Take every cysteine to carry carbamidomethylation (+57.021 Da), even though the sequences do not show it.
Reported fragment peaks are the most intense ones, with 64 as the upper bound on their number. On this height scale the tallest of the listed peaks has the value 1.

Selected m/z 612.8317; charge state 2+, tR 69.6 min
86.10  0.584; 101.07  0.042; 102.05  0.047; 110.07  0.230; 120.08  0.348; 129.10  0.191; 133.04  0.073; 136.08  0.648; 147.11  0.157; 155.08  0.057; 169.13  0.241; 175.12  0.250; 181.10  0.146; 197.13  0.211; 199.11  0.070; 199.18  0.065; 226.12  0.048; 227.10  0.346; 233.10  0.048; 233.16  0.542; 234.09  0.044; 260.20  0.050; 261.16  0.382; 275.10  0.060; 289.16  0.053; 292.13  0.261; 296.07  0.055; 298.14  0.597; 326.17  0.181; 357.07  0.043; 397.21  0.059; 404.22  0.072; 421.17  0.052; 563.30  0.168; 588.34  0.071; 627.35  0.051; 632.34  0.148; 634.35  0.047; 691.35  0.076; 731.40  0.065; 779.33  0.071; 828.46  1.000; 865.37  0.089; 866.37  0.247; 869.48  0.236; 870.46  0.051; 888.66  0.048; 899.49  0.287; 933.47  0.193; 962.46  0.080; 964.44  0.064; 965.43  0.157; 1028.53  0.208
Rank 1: VPEAPVIDTQR (0.99)
Mods: none
Formula: C53H89N15O18
Matched intensity: 43%
Bond coverage: 8 of 10
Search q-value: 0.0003
Order taken from the database: I7-D8, T9-Q10
Explained peaks: 828.46 -> y7, 298.14 -> internal-PEA, 86.10 -> imm. L/I, 899.49 -> y8, 175.12 -> y1, 169.13 -> a2, 197.13 -> b2, 1028.53 -> y9, 326.17 -> b3, 563.30 -> y10++, 632.34 -> y5, 404.22 -> y3, 731.40 -> y6, 397.21 -> b4, 102.05 -> imm. E, 101.07 -> imm. Q

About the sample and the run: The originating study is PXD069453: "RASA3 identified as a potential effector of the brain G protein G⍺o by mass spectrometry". The biological source of the sample is Mus musculus. Recorded for this sample: material: whole brain lysate immunoprecipitate; treatment: anti-Gαo IP, GDP; dose: 100 µM nucleotide; extract: gel plug in-gel tryptic digest. Digestion enzyme: trypsin. Spectra from Q Exactive Plus.